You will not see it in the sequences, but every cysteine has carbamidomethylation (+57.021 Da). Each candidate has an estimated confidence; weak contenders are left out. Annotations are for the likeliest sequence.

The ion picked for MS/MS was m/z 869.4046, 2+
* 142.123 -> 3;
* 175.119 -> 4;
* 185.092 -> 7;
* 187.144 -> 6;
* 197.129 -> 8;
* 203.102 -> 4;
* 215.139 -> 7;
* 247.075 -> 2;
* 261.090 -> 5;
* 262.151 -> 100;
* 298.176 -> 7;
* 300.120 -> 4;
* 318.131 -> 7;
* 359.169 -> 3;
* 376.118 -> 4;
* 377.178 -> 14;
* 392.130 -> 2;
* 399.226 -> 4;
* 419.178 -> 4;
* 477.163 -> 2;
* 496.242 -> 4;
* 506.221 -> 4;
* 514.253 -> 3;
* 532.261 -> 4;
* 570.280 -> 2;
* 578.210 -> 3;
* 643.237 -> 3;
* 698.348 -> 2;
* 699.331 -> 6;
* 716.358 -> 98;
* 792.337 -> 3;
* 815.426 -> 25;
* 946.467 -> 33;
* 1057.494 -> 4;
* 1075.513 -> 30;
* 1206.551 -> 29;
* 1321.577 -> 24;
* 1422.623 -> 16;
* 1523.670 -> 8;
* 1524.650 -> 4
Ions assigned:
y1: 175.119
y2: 262.151
y3: 377.178
y4: 506.221
y6: 716.358
y7: 815.426
y8: 946.467
y9: 1075.513
y10: 1206.551
y11: 1321.577
y12: 1422.623
y13: 1523.670
b2: 215.139
b5: 532.261
b7: 792.337
y3-H2O: 359.169
y6-H2O: 698.348
y6-NH3: 699.331
y9-H2O: 1057.494
b2-H2O: 197.129
b3-H2O: 298.176
b4-H2O: 399.226
b5-H2O: 514.253
a2: 187.144
internal TT-H2O: 185.092
internal TT: 203.102
internal DM: 247.075
internal ME: 261.090
internal TTD-H2O: 300.120
internal TTD: 318.131
internal DME: 376.118
internal MEM: 392.130
internal TTTD: 419.178
internal TDME: 477.163
Proposed sequence: LTTTDMEMVPLEN(deam)SR
Probability: 0.99
Competing matches: nothing close
Modified residues: deamidation on N13 | Calculated mass: 1736.7961 Da | Precursor mass error: -0.8 ppm | Matched intensity: 96% | Source protein: Leucine-rich PPR motif-containing protein, mitochondrial (LOC113497831, A0A7E5VYJ3) | Residues: 630-644 | Protein's organism: Trichoplusia ni | Order not fixed by the main ion series: L1-T2, P10-L11

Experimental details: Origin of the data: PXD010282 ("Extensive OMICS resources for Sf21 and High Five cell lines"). The study covers Spodoptera frugiperda and Trichoplusia ni. The sample: strain: High Five; material: cells; extract: tryptic peptides, high pH reversed-phase prefractionated; method: MaxQuant Andromeda peak list, HCD FTMS. Cleavage enzyme: trypsin. The peak lists were processed by MaxQuant, which moves fragments of known charge to their 1+ m/z.